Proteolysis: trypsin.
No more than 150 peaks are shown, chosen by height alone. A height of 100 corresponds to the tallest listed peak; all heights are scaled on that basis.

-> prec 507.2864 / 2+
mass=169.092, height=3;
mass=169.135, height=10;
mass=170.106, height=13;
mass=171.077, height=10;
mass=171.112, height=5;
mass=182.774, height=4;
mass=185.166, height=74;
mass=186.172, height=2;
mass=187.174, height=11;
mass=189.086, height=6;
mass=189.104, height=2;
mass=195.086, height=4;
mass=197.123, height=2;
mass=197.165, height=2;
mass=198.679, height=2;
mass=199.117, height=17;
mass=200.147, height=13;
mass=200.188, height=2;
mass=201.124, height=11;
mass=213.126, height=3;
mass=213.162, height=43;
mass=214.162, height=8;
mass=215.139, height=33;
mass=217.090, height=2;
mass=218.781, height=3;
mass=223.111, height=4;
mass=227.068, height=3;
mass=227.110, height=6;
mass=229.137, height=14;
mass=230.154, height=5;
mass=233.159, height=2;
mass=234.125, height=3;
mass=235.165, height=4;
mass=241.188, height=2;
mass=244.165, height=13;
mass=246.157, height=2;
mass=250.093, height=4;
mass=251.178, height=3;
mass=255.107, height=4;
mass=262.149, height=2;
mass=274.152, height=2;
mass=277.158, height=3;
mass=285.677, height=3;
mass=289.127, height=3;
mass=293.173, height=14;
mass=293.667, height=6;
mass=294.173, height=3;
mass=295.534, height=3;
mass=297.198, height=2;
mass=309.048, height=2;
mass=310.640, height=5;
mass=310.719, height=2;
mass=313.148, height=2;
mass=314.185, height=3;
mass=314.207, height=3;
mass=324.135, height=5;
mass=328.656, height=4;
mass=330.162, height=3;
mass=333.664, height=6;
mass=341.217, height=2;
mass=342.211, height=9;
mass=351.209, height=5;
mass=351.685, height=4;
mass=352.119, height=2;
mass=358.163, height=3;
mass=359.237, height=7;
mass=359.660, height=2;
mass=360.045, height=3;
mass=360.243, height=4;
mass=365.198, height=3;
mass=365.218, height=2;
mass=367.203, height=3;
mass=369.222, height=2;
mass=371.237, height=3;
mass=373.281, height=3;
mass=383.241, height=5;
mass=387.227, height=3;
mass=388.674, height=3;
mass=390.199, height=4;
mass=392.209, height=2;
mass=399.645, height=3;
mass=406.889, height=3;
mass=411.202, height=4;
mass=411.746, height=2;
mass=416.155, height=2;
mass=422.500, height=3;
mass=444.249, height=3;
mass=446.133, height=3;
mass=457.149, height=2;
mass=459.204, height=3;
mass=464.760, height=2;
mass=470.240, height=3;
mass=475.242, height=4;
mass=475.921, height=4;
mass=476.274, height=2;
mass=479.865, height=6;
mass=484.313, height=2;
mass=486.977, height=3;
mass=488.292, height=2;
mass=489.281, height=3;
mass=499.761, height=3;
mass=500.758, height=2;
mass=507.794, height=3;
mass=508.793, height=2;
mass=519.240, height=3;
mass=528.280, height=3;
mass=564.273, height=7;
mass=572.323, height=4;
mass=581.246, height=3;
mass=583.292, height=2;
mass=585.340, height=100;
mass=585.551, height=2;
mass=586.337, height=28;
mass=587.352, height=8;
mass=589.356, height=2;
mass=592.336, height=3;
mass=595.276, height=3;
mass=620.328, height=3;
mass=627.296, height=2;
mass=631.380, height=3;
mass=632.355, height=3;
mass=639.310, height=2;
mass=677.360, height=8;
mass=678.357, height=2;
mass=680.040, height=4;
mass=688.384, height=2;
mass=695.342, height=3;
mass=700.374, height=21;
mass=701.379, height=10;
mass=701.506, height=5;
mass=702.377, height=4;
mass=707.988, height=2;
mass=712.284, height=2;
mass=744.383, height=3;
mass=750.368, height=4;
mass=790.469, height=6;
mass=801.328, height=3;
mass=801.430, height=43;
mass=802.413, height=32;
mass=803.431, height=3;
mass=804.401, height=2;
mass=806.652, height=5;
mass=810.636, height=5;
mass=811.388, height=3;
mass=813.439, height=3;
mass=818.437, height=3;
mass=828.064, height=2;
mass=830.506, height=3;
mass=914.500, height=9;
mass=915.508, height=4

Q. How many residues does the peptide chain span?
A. A total of 9 residues.

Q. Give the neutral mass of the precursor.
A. Applying (m/z − 1.00728) × 2 yields 1012.558 Da.

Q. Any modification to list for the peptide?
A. No.

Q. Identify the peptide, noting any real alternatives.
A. VLTDPEIAR, probability 0.90

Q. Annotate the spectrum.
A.
a2 185.17
b2 213.16
y2 246.16
y5^2+ 293.17
b3 314.21
y3-17 342.21
y3 359.24
y3 isotope 360.24
y7-18^2+ 392.21
y4 488.29
y5 585.34
y6 700.37
y6 isotope 701.38
y6 2nd isotope 702.38
y8 914.50
y8 isotope 915.51